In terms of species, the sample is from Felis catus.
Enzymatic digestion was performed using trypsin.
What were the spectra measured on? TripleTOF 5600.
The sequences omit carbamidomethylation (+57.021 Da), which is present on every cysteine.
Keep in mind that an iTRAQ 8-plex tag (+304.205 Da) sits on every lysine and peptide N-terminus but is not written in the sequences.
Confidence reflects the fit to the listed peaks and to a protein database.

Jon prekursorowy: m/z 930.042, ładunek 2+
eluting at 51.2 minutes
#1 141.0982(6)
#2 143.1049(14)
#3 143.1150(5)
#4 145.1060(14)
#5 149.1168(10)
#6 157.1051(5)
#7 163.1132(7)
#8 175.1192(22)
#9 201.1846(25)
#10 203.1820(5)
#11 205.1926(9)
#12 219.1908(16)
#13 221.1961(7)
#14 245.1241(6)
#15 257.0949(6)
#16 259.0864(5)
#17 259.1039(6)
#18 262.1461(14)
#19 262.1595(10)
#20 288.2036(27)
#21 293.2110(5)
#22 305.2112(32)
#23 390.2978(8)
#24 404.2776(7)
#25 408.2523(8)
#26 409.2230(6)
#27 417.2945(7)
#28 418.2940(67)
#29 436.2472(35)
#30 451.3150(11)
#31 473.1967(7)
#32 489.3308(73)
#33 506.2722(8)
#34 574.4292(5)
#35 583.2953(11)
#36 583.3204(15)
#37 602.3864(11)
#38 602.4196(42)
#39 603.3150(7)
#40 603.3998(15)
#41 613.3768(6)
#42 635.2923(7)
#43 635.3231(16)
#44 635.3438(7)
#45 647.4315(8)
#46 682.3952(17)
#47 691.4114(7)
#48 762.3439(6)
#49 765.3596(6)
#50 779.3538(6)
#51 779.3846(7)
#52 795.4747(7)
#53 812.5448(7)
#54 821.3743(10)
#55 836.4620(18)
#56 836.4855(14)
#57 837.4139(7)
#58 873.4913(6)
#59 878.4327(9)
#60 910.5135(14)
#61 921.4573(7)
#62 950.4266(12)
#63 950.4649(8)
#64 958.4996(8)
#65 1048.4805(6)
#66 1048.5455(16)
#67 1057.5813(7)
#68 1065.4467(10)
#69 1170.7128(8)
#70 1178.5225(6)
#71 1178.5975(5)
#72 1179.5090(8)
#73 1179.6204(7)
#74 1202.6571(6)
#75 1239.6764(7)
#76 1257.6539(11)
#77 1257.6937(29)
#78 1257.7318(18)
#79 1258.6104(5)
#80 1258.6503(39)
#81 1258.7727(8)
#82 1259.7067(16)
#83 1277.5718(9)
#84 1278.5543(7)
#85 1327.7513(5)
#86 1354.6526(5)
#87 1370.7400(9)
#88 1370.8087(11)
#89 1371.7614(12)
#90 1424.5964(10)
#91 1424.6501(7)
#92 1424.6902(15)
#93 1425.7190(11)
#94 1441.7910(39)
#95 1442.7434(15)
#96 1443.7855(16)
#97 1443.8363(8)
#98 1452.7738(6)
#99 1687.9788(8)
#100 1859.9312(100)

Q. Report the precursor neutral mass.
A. Evaluating 2 × (m/z − 1.00728) gives 1858.069 Da.

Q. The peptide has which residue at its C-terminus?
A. Arginine, symbol R.

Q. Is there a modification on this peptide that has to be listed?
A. None to report.

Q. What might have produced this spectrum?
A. IALPLPNFSSLNLR
Confidence: 0.90

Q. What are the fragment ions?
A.
489.3308 → b(2)
418.2940 → b(1)
602.4196 → b(3)
1441.7910 → y(13)
305.2112 → whole tag
1257.6937 → y(11)
288.2036 → y(2)
175.1192 → y(1)
836.4620 → y(7)
1257.7318 → b(9)
390.2978 → a(1)
1170.7128 → b(8)
812.5448 → b(5)
1239.6764 → y(11)-H2O
574.4292 → a(3)
1327.7513 → b(10)-NH3

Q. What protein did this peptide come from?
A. Vimentin (VIM, A0ABI7YXG4), residues 411 to 424.

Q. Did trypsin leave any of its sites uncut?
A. None.

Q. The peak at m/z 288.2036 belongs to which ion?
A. At m/z 288.2036: y(2), corresponding to the last 2 residues (LR), charge 1+.